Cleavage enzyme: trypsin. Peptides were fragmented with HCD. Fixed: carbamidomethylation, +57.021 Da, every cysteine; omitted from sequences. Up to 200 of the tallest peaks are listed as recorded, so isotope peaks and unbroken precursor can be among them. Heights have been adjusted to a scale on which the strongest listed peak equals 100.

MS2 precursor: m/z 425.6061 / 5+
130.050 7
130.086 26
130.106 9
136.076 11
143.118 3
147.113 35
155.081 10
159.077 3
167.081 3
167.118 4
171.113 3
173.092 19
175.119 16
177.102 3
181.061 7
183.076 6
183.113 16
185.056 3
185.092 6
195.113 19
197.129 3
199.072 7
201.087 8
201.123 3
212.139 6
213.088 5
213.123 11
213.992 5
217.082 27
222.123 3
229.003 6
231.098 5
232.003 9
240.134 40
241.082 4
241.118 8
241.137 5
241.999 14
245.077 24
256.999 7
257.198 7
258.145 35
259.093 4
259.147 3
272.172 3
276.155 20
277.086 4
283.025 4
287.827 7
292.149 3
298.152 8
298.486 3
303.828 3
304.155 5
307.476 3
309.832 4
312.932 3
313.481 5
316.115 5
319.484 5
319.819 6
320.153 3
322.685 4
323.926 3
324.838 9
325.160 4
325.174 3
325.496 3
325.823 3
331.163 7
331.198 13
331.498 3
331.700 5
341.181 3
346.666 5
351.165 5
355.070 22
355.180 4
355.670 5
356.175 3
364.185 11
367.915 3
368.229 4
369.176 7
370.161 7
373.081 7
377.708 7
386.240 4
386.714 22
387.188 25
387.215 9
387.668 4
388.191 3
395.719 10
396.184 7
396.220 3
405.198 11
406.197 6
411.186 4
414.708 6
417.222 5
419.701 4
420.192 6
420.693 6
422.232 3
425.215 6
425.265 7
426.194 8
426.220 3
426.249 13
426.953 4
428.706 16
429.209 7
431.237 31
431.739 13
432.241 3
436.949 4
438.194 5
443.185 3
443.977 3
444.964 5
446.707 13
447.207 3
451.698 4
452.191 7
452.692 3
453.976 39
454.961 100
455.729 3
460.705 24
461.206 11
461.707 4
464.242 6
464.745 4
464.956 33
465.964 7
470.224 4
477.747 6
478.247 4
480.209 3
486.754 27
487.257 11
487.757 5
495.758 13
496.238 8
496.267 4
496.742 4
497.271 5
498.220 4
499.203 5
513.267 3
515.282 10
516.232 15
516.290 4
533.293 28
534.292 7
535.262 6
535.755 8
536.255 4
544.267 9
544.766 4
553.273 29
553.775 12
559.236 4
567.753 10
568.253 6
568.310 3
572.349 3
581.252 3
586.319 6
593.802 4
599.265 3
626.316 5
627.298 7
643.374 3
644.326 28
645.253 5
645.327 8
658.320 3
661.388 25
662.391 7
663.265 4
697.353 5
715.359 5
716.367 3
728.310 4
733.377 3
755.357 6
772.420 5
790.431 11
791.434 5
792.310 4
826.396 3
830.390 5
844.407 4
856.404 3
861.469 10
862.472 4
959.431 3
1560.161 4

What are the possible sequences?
{"KEEEKM(+15.99)EVDEAEKKEEK": "secure"}

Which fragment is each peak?
- y1-NH3, 130.086
- y1, 147.113
- EA-CO internal, 173.092
- EA-H2O internal, 183.076
- b3-H2O²⁺, 185.092
- EA internal, 201.087
- DE-CO internal, 217.082
- EE-CO internal, 231.098
- b2-H2O, 240.134
- EE-H2O internal, 241.082
- b2-NH3, 241.118
- b2-H2O M+1, 241.137
- DE internal, 245.077
- KK internal, 257.198
- b2, 258.145
- EE internal, 259.093
- b2 M+1, 259.147
- y2, 276.155
- M(+15.99)E internal, 277.086
- y7³⁺, 287.827
- b7³⁺, 307.476
- DEA internal, 316.115
- y5-NH3²⁺, 322.685
- y5²⁺, 331.198
- y5²⁺ M+1, 331.700
- EKK-H2O internal, 368.229
- b3-H2O, 369.176
- b3-NH3, 370.161
- EKK internal, 386.240
- y6-H2O²⁺, 386.714
- b3, 387.188
- y6-H2O²⁺ M+1, 387.215
- b6-NH3²⁺, 387.668
- b3 M+1, 388.191
- y6²⁺, 395.719
- b6²⁺, 396.184
- y6²⁺ M+1, 396.220
- y3, 405.198
- y7-H2O²⁺, 422.232
- y7²⁺, 431.237
- y7²⁺ M+1, 431.739
- y7²⁺ M+2, 432.241
- b7-H2O²⁺, 451.698
- b7-NH3²⁺, 452.191
- b7-NH3²⁺ M+1, 452.692
- b7²⁺, 460.705
- b7²⁺ M+1, 461.206
- b7²⁺ M+2, 461.707
- y8-H2O²⁺, 486.754
- y8-H2O²⁺ M+1, 487.257
- y8-H2O²⁺ M+2, 487.757
- y8²⁺, 495.758
- b4-H2O, 498.220
- b4-NH3, 499.203
- y4-H2O, 515.282
- b4, 516.232
- y4-H2O M+1, 516.290
- y4, 533.293
- y4 M+1, 534.292
- y9-H2O²⁺, 544.267
- y9-H2O²⁺ M+1, 544.766
- y9²⁺, 553.273
- y9²⁺ M+1, 553.775
- b9-NH3²⁺, 559.236
- b9²⁺, 567.753
- b9²⁺ M+1, 568.253
- y10-H2O²⁺, 593.802
- b5-H2O, 626.316
- b5-NH3, 627.298
- y5-H2O, 643.374
- b5, 644.326
- b5 M+1, 645.327
- y11-H2O²⁺, 658.320
- y5, 661.388
- y5 M+1, 662.391
- y6-H2O, 772.420
- y6, 790.431
- y6 M+1, 791.434
- b7-CH4SO, 856.404
- y7, 861.469
- y7 M+1, 862.472